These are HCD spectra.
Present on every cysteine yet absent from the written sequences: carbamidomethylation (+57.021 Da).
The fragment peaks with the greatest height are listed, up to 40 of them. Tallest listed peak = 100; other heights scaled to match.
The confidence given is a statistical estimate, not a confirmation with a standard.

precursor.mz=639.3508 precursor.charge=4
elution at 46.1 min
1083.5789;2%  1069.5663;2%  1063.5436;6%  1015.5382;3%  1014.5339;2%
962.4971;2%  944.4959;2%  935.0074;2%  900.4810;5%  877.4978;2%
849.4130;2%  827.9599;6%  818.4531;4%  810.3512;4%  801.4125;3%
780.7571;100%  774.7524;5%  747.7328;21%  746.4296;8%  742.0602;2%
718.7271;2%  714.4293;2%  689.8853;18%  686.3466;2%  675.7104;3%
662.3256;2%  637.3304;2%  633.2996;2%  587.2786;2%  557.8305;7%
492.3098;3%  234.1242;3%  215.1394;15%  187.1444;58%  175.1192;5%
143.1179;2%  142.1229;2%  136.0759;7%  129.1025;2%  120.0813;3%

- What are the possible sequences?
  TIVSERDVYLTYMLRQAARRL (0.99)

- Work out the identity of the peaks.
  136.0759 = imm Y; 187.1444 = a2; 215.1394 = b2; 492.3098 = y8^2+; 557.8305 = y9^2+; 675.7104 = y16^3+; 689.8853 = y11^2+; 714.4293 = y6; 718.7271 = y17^3+; 746.4296 = y12^2+; 747.7328 = y18^3+; 780.7571 = y19^3+; 801.4125 = b7; 818.4531 = y20^3+; 827.9599 = y13^2+; 877.4978 = y14^2+; 900.4810 = b8; 935.0074 = y15^2+; 1063.5436 = b9

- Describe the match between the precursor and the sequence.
  The calculated m/z is 639.3535, so the error is -4.2 ppm.

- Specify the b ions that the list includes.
  b2, b7, b8 and b9.

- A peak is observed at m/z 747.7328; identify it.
  m/z 747.7328 is identified as y18^3+, representing the last 18 residues (SERDVYLTYMLRQAARRL), charge 3+.

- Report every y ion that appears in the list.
  y6, y8, y9, y11, y12, y13, y14, y15, y16, y17, y18, y19 and y20.